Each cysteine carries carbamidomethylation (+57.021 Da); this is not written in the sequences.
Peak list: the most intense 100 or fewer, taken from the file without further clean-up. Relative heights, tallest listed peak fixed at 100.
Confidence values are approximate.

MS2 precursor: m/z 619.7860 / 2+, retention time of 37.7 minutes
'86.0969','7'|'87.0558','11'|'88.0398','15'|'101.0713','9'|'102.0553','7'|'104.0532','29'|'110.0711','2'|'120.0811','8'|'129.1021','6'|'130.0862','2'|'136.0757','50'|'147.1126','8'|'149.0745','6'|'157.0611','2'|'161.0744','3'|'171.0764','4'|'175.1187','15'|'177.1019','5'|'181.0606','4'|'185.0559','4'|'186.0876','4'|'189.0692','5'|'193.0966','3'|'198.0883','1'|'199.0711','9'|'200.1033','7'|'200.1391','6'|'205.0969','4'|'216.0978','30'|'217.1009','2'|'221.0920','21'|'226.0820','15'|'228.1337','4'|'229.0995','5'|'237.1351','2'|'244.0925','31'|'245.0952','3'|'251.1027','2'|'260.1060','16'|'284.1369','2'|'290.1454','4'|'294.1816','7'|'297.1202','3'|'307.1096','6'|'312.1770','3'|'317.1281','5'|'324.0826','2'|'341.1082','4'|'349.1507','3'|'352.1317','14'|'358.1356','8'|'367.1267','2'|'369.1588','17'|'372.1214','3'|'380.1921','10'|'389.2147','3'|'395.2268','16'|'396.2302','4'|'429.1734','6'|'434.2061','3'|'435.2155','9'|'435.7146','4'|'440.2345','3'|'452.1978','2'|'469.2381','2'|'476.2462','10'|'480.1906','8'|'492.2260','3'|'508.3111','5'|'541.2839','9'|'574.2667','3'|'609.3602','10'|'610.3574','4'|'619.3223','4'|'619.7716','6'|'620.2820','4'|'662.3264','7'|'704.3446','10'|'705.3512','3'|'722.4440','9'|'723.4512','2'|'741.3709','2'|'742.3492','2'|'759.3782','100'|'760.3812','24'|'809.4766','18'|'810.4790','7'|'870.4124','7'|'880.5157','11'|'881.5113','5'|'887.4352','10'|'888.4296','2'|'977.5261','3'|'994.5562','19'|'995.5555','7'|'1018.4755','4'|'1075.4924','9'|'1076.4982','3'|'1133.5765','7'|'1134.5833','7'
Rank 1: YGMQPWSVDR
Estimated confidence: confident
Modifications: none | Monoisotopic mass: 1237.5550 Da | Error: +2.0 ppm | Intensity explained: 47% | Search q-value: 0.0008 | Protein: Glycoside hydrolase family protein 48 (PSYICH_LOCUS14187, A0A9P0DCZ3) | Residues: 435-444 | Measured neutral mass: 1237.557 Da | Peptide ends: one end was not made by the enzyme | Order taken from the database: none
Marked peaks: y1 (175.1187), y2 (290.1454), y3 (389.2147), y4 (476.2462), y5 (662.3264), y6 (759.3782), y6^2 (380.1921), y7 (887.4352), y8 (1018.4755), y9 (1075.4924), b2 (221.0920), b3 (352.1317), b4 (480.1906), y6-H2O (741.3709), y6-NH3 (742.3492), y7-NH3 (870.4124), y7-H2O^2 (435.2155), a2 (193.0966), a4 (452.1978), int GM-CO (161.0744), int GM (189.0692), int MQ (260.1060), int PW (284.1369), int GMQ (317.1281), D immonium (88.0398), Q immonium (101.0713), M immonium (104.0532), Y immonium (136.0757), y7-H2O^2+i (435.7146), y6+i (760.3812), y9+i (1076.4982)

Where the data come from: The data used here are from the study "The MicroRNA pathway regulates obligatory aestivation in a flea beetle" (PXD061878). The analysed material came from Psylliodes chrysocephalus. Experimental condition: material: whole body, adult females (pool of 4). Protease for the digest: trypsin. Instrument: Q Exactive; fragmentation: HCD.